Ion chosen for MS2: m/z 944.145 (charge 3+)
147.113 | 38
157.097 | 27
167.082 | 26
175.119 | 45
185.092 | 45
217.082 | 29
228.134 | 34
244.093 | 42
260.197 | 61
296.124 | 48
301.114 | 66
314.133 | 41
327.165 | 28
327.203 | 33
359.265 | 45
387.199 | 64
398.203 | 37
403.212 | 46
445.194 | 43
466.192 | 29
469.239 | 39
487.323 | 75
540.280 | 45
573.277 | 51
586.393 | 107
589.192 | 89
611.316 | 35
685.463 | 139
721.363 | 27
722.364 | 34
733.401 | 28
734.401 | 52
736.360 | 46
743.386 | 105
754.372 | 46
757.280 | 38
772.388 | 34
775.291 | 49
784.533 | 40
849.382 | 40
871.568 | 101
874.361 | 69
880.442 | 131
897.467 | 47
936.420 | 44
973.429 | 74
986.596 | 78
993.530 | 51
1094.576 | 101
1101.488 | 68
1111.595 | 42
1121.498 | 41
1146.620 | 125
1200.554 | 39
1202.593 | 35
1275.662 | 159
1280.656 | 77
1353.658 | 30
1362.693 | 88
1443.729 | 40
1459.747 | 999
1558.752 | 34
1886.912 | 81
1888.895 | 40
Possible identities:
1) GQDSTLGLSLNEGVPSEC(cam)DSVVVQVLK, probability 99%
Chemical formula: C119H200N32O45S | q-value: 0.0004 | Organism: Cricetulus griseus | Neutral mass: 2829.413 Da | Stretches of unproven order: G1-D3, S4-L8, S9-V14
Fragment annotation: 1459.75 y13+ | 1275.66 y11+ | 685.46 y6+ | 1146.62 y10+ | 586.39 y5+ | 871.57 y8+ | 589.19 PSEC(cam)D internal | 1362.69 y12+ | 986.60 y9+ | 487.32 y4+ | 301.11 b3+ | 260.20 y2+ | 296.12 PSE-H2O internal | 754.37 b8-H2O+ | 185.09 PS internal | 359.27 y3+ | 244.09 QD internal | 314.13 PSE internal | 784.53 y7+ | 147.11 y1+ | 228.13 LN internal | 772.39 b8+ | 327.20 VVQ internal | 1353.66 b14-H2O+ | 217.08 SE internal | 157.10 GV internal | 167.08 PS-H2O internal

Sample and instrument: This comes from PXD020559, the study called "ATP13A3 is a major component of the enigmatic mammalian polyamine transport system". The biological source of the sample is Cricetulus griseus. Proteins were subjected to digestion with trypsin. Run on Q Exactive HF. The peak lists were processed by MaxQuant, which moves fragments of known charge to their 1+ m/z.